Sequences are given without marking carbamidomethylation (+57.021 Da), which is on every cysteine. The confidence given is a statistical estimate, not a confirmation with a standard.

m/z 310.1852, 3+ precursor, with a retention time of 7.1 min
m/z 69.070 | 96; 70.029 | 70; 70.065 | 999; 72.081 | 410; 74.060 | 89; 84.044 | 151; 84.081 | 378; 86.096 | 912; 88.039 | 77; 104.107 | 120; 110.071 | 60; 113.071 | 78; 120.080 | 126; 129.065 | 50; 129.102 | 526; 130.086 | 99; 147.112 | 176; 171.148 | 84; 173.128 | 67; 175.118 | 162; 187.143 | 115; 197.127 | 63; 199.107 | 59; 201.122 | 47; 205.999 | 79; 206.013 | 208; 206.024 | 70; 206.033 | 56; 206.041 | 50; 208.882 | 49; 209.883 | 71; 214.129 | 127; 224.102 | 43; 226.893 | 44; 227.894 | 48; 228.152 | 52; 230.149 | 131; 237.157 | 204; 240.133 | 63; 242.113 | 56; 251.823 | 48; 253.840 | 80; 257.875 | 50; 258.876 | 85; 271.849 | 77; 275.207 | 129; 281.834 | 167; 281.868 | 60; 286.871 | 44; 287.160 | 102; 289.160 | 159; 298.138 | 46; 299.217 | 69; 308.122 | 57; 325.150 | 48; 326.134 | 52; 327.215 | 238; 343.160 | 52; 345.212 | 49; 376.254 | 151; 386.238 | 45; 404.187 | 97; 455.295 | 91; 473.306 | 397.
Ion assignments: y1+ +K at 147.112, y1++ at 74.060, y2+ +K at 275.207, y3+ +T at 376.254, y4+ +P at 473.306, y4++ at 237.157, b2+ +(+26.02)-NT at 242.113, b3+ +T at 343.160, y1-H2O+ at 129.102, y1-NH3+ at 130.086, y4-H2O+ at 455.295, y4-H2O++ at 228.152, b2-H2O+ at 224.102, b3-H2O+ at 325.150, b3-NH3+ at 326.134, a1+ at 113.071, internal PT at 199.107, internal TK at 230.149, immonium P at 70.065, immonium K-NH3 at 84.081, immonium L/I at 86.096
Likeliest peptide: (+26.02)-NTTIPTKK - 85%
Modified residues: an acetaldehyde adduct on the N-terminus; Calculated monoisotopic mass: 927.5389 Da; Precursor mass error: -5.5 ppm; Share of listed intensity explained: 54%; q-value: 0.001; Species: Mus musculus

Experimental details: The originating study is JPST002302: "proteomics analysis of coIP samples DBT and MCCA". The sample is from Mus musculus. The proteins underwent trypsin digestion. Run on Q Exactive, fragmented with HCD.